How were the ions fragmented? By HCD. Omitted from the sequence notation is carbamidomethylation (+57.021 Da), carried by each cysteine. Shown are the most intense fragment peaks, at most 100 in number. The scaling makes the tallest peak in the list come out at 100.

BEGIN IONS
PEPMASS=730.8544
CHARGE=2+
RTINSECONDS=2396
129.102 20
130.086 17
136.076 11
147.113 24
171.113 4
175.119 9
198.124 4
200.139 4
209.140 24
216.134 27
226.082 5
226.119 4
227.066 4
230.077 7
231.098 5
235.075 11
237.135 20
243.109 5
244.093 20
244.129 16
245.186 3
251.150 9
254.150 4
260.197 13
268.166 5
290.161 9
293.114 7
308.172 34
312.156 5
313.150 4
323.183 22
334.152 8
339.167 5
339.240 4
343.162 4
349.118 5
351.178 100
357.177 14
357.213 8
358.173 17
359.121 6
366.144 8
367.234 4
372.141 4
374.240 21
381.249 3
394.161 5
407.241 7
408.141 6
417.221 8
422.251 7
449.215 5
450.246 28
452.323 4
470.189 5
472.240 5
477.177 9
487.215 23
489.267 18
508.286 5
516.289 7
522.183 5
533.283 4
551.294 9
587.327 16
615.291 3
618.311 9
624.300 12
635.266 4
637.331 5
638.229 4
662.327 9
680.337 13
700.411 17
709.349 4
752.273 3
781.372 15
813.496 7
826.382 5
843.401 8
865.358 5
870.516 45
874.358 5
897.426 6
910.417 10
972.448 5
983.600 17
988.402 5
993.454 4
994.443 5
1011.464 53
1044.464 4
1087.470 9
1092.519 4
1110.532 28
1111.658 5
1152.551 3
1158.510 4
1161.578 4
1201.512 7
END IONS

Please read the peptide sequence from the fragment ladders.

The precursor appears at m/z 730.8544 with charge 2+; its neutral mass is 1459.694 Da.

y ions, from the C-terminus, starting at water plus a proton (19.018):
y1 147.113: +128.095 = K
y2 260.197: +113.084 = L/I
y3 374.240: +114.043 = N
y4 489.267: +115.027 = D
y5 618.311: +129.044 = E
y6 781.372: +163.061 = Y
y7 910.417: +129.045 = E
y8 1011.464: +101.047 = T
y9 1110.532: +99.068 = V
Step from the last y ion to MH+: 350.17 = a gap (residues unknown)

b-ion series, N-terminus onward, starting at 1.007 (a proton):
b ion 351.178: +350.171 = a gap (residues unknown)
b ion 450.246: +99.068 = V
b ion 551.294: +101.048 = T
b ion 680.337: +129.043 = E
b ion 843.401: +163.064 = Y
b ion 972.448: +129.047 = E
b ion 1087.470: +115.022 = D
b ion 1201.512: +114.042 = N
From the last b ion up to MH+ less water: 241.18 = perhaps K + L/I (order unknown)

What the steps support is [350.171]VTEYEDNLK; they leave the rest open. Leu and Ile weigh the same, so both are written L.

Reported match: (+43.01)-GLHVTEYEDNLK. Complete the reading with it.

The gap of 350.171 is (+43.01)-GLH, calculated 350.170.
The peptide's calculated mass is 1459.694 Da.

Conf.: high
Marked peaks:
ion	m/z
y1-H2O	129.102
y1-NH3	130.086
immonium Y	136.076
y1	147.113
HV-CO internal	209.140
DN internal	230.077
TE internal	231.098
HV internal	237.135
LH internal	251.150
y2	260.197
EY internal	293.114
a3	323.183
DNL internal	343.162
b3	351.178
y3-NH3	357.213
EDN internal	359.121
y3	374.240
TEY internal	394.161
YED internal	408.141
a4	422.251
b4	450.246
y4-NH3	472.240
y4	489.267
YEDN internal	522.183
b5-H2O	533.283
b5	551.294
y10-H2O++	615.291
y5	618.311
y10++	624.300
b6-H2O	662.327
b6	680.337
y6	781.372
b7	843.401
y7	910.417
b8	972.448
y8-H2O	993.454
y8-NH3	994.443
y8	1011.464
b9	1087.470
y9-H2O	1092.519
y9	1110.532
b10	1201.512